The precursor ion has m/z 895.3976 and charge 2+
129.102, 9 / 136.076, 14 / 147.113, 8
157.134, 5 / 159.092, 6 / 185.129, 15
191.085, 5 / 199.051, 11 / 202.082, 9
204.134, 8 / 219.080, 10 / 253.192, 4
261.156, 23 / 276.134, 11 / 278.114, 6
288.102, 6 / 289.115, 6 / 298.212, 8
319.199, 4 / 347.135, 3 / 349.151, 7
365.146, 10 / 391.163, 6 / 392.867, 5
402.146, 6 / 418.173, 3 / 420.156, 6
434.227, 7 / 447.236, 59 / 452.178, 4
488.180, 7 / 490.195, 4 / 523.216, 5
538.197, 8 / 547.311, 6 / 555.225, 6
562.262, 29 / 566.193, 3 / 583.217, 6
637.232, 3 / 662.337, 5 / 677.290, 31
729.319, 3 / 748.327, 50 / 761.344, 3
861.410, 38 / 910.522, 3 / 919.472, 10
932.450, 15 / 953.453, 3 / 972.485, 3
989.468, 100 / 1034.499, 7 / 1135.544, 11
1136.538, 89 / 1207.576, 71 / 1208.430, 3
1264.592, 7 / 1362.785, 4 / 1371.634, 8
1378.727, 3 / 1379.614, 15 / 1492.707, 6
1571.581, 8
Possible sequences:
1. MSSNYAFGALADDWGGK 99%
Formula: C79H112N20O26S | Error: +1.6 ppm | Matched intensity: 80% | Cleavages seen: 14 of 16 | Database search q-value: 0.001 | Protein: Flavodoxin (FUT82_06030, A0A0B7GVF8) | Location: 50-66 | Precursor neutral mass: 1788.781 Da | Stretches of unproven order: M1-S2, S3-N4
Labelled peaks:
129.102, 9 [y1-H2O] / 136.076, 14 [Y immonium] / 147.113, 8 [y1]
157.134, 5 [internal-AL-CO] / 159.092, 6 [W immonium] / 185.129, 15 [internal-AL]
191.085, 5 [a2] / 199.051, 11 [none] / 202.082, 9 [internal-SN]
204.134, 8 [y2] / 219.080, 10 [b2] / 253.192, 4 [none]
261.156, 23 [y3] / 276.134, 11 [internal-AFG] / 278.114, 6 [a3]
288.102, 6 [b3-H2O] / 289.115, 6 [internal-SSN] / 298.212, 8 [none]
319.199, 4 [none] / 347.135, 3 [internal-SNY-H2O] / 349.151, 7 [internal-NYA]
365.146, 10 [internal-SNY] / 391.163, 6 [none] / 392.867, 5 [none]
402.146, 6 [b4-H2O] / 418.173, 3 [none] / 420.156, 6 [b4]
434.227, 7 [none] / 447.236, 59 [y4] / 452.178, 4 [internal-SSNY]
488.180, 7 [internal-ADDW] / 490.195, 4 [none] / 523.216, 5 [none]
538.197, 8 [none] / 547.311, 6 [none] / 555.225, 6 [a5]
562.262, 29 [y5] / 566.193, 3 [b5-NH3] / 583.217, 6 [b5]
637.232, 3 [b6-NH3] / 662.337, 5 [none] / 677.290, 31 [y6]
729.319, 3 [none] / 748.327, 50 [y7] / 761.344, 3 [none]
861.410, 38 [y8] / 910.522, 3 [none] / 919.472, 10 [none]
932.450, 15 [y9] / 953.453, 3 [none] / 972.485, 3 [none]
989.468, 100 [y10] / 1034.499, 7 [none] / 1135.544, 11 [none]
1136.538, 89 [y11] / 1207.576, 71 [y12] / 1208.430, 3 [none]
1264.592, 7 [none] / 1362.785, 4 [none] / 1371.634, 8 [none]
1378.727, 3 [none] / 1379.614, 15 [none] / 1492.707, 6 [none]
1571.581, 8 [none]

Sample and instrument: Recorded for this sample: organism: Treponema phagedenis; material: cell pellet. Digestion of the proteins employed trypsin. Spectra were acquired on Q Exactive.